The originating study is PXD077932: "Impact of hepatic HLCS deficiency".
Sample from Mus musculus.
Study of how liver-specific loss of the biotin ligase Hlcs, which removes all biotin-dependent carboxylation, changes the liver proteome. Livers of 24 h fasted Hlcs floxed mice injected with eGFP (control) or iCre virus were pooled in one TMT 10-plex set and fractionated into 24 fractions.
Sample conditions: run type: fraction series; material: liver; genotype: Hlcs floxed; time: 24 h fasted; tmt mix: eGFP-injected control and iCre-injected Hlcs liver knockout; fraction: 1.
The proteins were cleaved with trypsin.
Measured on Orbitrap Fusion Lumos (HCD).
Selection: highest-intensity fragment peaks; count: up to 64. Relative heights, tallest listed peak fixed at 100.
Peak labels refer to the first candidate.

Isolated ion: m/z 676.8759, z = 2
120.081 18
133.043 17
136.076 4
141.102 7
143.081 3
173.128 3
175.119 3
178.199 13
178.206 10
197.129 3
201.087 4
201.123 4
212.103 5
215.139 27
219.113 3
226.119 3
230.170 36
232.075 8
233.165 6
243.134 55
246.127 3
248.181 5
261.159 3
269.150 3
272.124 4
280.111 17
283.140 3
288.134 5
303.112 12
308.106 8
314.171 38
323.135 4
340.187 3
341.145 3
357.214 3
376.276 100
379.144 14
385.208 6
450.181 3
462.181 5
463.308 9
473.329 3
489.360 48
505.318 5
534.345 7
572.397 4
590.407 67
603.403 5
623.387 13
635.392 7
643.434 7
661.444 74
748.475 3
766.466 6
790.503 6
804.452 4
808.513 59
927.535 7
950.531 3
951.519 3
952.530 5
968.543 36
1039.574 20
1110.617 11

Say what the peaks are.
376.276: y1 +K(tmt), 489.360: y2 +I, 590.407: y3 +T, 661.444: y4 +A, 808.513: y5 +F, 968.543: y6 +C(cam), 1039.574: y7 +A, 1110.617: y8 +A, 243.134: b2 +IE, 314.171: b3 +A, 385.208: b4 +A, 572.397: y3-H2O, 643.434: y4-H2O, 790.503: y5-H2O, 950.531: y6-H2O, 951.519: y6-NH3, 215.139: a2, 357.214: a4, 143.081: internal AA, 201.087: internal EA, 219.113: internal FA, 232.075: internal AC(cam), 272.124: internal EAA, 280.111: internal C(cam)F-CO, 303.112: internal AAC(cam), 308.106: internal C(cam)F, 379.144: internal AC(cam)F, 450.181: internal AAC(cam)F, 120.081: immonium F, 133.043: immonium C(cam), 230.170: whole tag

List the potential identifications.
IEAAC(cam)FATIK(tmt)
Confidence in the match: firm, 99%

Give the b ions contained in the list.
b2, b3 and b4.